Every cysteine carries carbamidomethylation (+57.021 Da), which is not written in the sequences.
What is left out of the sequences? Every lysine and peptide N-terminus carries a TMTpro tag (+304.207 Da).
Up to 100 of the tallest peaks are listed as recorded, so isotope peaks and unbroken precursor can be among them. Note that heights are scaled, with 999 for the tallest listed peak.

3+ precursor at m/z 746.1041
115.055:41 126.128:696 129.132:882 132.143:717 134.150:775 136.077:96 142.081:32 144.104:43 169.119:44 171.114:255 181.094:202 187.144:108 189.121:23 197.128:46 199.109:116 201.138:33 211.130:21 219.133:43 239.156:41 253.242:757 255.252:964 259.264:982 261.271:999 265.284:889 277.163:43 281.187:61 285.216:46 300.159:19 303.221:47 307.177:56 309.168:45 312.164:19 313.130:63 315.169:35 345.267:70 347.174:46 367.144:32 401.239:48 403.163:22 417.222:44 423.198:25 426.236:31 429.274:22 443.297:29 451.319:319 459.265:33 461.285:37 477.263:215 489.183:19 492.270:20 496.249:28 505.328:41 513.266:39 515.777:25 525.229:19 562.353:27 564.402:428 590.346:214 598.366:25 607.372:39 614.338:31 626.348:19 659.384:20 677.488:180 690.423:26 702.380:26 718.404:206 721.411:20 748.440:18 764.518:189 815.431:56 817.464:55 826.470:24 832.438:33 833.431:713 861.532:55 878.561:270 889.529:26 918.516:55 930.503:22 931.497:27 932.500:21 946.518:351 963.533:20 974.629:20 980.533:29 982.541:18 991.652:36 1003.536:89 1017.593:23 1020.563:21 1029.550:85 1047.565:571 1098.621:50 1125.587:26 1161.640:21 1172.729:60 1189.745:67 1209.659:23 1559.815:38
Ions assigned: 451.32 y1 +K | 564.40 y2 +I | 677.49 y3 +L | 764.52 y4 +S | 878.56 y5 +N | 991.65 y6 +I | 1189.75 y8 +PT | 477.26 b2 +GD | 590.35 b3 +L | 718.40 b4 +Q | 833.43 b5 +D | 946.52 b6 +L | 1047.57 b7 +T | 1559.82 b12 | 861.53 y5-NH3 | 1172.73 y8-NH3 | 1029.55 b7-H2O | 562.35 a3 | 918.52 a6 | 426.24 int. PTIN | 513.27 int. PTINS | 626.35 int. PTINSL | 126.13 reporter | 129.13 reporter | 132.14 reporter | 134.15 reporter
Top candidate: GDLQDLTPTINSLIK (0.99)
PTMs: only the fixed ones
Monoisotopic mass: 2235.2971 Da
Cleavages seen: 12 of 14
Observed mass: 2235.290 Da
Order not fixed by the main ion series: G1-D2, P8-T9

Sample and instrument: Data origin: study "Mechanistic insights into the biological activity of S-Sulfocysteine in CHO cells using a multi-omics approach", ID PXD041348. Taxon: Cricetulus griseus. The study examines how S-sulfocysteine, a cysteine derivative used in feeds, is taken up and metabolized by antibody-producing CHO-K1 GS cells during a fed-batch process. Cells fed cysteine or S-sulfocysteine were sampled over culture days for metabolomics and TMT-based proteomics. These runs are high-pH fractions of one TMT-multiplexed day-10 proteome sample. The sample was digested using trypsin. The peptides were measured on timsTOF Pro.